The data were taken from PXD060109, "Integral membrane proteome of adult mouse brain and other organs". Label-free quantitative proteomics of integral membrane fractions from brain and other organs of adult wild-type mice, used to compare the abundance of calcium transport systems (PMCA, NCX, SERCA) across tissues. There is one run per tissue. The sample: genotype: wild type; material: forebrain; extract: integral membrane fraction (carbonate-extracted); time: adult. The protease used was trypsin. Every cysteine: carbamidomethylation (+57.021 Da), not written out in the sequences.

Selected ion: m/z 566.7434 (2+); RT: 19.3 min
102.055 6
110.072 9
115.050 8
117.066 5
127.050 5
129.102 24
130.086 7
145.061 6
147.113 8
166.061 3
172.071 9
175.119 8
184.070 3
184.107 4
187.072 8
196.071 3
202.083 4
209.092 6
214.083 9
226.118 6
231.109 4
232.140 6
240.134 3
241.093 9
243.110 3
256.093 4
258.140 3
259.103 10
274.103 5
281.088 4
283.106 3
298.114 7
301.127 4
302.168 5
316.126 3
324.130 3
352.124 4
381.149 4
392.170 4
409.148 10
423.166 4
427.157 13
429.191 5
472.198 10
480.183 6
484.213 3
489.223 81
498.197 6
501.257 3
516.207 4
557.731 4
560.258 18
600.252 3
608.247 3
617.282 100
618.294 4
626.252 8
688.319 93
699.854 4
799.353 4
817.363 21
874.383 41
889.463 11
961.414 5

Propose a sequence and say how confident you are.
GGGSGEAGAPCGR
Probability: 99%

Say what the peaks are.
m/z 175.119: y1
m/z 232.140: y2
m/z 392.170: y3
m/z 489.223: y4
m/z 560.258: y5
m/z 617.282: y6
m/z 688.319: y7
m/z 817.363: y8
m/z 874.383: y9
m/z 961.414: y10
m/z 115.050: b2
m/z 172.071: b3
m/z 259.103: b4
m/z 316.126: b5
m/z 516.207: b7
m/z 472.198: y4-NH3
m/z 600.252: y6-NH3
m/z 799.353: y8-H2O
m/z 241.093: b4-H2O
m/z 298.114: b5-H2O
m/z 427.157: b6-H2O
m/z 498.197: b7-H2O
m/z 626.252: b9-H2O
m/z 231.109: a4
m/z 117.066: internal GS-CO
m/z 127.050: internal GS-H2O
m/z 145.061: internal GS
m/z 184.070: internal GGS-H2O
m/z 187.072: internal GE
m/z 202.083: internal GGS
m/z 226.118: internal GAP
m/z 256.093: internal SGE-H2O
m/z 274.103: internal SGE
m/z 102.055: imm E

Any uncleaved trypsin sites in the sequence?
There are none.